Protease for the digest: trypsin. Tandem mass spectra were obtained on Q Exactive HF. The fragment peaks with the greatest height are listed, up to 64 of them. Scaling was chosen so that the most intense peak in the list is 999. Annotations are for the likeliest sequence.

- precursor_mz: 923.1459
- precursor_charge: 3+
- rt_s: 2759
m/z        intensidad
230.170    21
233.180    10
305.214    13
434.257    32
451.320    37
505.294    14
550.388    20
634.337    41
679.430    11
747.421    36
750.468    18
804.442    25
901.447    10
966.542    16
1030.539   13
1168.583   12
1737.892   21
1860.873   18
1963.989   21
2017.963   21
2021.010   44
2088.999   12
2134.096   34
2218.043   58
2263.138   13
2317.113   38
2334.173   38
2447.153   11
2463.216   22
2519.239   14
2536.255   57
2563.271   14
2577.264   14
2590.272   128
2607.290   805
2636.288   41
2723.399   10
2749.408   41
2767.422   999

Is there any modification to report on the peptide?
Yes, the peptide has a TMTpro tag on the N-terminus and a TMTpro tag on K20.

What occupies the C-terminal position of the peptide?
Lysine (K)

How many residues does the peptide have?
20 amino acid residues.

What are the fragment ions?
451.32 y1 | 550.39 y2 | 679.43 y3 | 750.47 y4 | 966.54 y6 | 1737.89 y13 | 1963.99 y15 | 2021.01 y16 | 2134.10 y17 | 2263.14 y18 | 2334.17 y19 | 434.26 b1 | 505.29 b2 | 634.34 b3 | 747.42 b4 | 804.44 b5 | 1030.54 b7 | 901.45 b14^2+ | 2017.96 b16 | 2089.00 b17 | 2218.04 b18 | 2317.11 b19 | 2767.42 precursor | 305.21 whole tag

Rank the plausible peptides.
(+304.21)-EAELGPENTAAREESEAEVK(+304.21), 0.99